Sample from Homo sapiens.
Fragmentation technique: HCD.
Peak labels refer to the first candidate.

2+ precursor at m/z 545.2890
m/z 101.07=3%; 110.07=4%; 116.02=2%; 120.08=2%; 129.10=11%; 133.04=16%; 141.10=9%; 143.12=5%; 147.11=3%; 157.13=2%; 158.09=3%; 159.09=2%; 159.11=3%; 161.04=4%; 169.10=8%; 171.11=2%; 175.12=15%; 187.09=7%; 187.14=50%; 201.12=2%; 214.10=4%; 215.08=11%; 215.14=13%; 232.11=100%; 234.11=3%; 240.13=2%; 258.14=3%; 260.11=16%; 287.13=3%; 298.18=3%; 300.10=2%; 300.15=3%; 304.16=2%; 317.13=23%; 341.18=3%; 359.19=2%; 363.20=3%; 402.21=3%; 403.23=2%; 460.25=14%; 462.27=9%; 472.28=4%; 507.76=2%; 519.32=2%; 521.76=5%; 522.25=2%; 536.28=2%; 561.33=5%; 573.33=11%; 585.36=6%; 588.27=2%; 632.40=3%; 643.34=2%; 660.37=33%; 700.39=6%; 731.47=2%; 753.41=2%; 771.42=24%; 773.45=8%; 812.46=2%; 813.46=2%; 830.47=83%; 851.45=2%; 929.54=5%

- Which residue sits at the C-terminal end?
  The residue is arginine (R).

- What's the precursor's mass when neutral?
  1088.563 Da, which is the difference m/z − 1.00728 multiplied by 2.

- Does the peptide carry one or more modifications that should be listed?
  Yes. To be listed: carbamidomethylation on C1.

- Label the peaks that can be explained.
  a1 at 133.04, internal GL-CO at 143.12, y1-NH3 at 158.09, internal GL at 171.11, y1 at 175.12, internal LS at 201.12, a2 at 232.11, internal GLS-H2O at 240.13, internal GLS at 258.14, b2 at 260.11, y2-NH3 at 287.13, y2 at 304.16, b3 at 317.13, y3 at 403.23, y4 at 460.25, precursor-H2O 2+ at 536.28, y5 at 573.33, y6-NH3 at 643.34, y6 at 660.37, y7 at 773.45, y8-H2O at 812.46, y8 at 830.47, y9 at 929.54

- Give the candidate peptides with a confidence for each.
  C[Carbamidomethyl]VGLSIGVER (very high)